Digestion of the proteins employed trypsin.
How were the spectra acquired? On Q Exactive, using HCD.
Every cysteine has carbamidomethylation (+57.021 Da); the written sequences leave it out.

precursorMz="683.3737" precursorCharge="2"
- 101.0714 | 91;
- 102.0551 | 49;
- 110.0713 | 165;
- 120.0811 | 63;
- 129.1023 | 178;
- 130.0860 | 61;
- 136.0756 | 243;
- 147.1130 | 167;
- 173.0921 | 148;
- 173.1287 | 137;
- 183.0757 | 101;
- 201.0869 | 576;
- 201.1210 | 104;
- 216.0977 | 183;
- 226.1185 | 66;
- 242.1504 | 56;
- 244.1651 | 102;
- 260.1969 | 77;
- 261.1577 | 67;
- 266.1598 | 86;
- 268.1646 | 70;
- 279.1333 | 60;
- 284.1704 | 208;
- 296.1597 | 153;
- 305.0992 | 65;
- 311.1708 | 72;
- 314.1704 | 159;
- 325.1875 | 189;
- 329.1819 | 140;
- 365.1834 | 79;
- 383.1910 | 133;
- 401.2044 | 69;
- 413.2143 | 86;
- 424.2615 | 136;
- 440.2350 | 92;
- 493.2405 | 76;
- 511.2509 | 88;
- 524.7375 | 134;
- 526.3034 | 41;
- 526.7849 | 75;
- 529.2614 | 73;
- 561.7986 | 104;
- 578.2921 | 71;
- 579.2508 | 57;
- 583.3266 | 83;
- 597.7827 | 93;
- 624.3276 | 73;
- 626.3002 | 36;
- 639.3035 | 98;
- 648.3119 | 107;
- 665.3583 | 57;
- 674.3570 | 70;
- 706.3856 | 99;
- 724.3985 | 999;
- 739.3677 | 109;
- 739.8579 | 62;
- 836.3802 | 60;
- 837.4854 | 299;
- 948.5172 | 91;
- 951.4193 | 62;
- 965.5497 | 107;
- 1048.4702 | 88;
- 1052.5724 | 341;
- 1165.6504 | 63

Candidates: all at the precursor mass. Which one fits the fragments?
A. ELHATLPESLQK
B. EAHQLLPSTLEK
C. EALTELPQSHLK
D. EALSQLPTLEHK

(D)
Series b and y, matched ions: 2 for A, 4 for B, 8 for C and 15 for D.

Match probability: 0.99
Peaks accounted for:
* 724.3985 = y6
* 201.0869 = b2
* 1052.5724 = y9
* 837.4854 = y7
* 284.1704 = y2
* 216.0977 = internal SQ
* 129.1023 = y1-18
* 147.1130 = y1
* 110.0713 = imm H
* 314.1704 = b3
* 296.1597 = b3-18
* 173.0921 = a2
* 329.1819 = internal LSQ
* 383.1910 = b4-18
* 965.5497 = y8
* 183.0757 = b2-18
* 706.3856 = y6-18
* 948.5172 = y8-17
* 101.0714 = imm Q
* 511.2509 = b5-18
* 266.1598 = y2-18
* 413.2143 = y3
* 583.3266 = y10^2
* 526.7849 = y9^2
* 624.3276 = b6-18
* 529.2614 = b5
* 311.1708 = internal LSQ-18
* 578.2921 = internal PTLEH
* 674.3570 = precursor-18^2
* 401.2044 = b4
* 1165.6504 = y10
* 130.0860 = y1-17
* 242.1504 = internal QL
* 102.0551 = a1
* 526.3034 = y4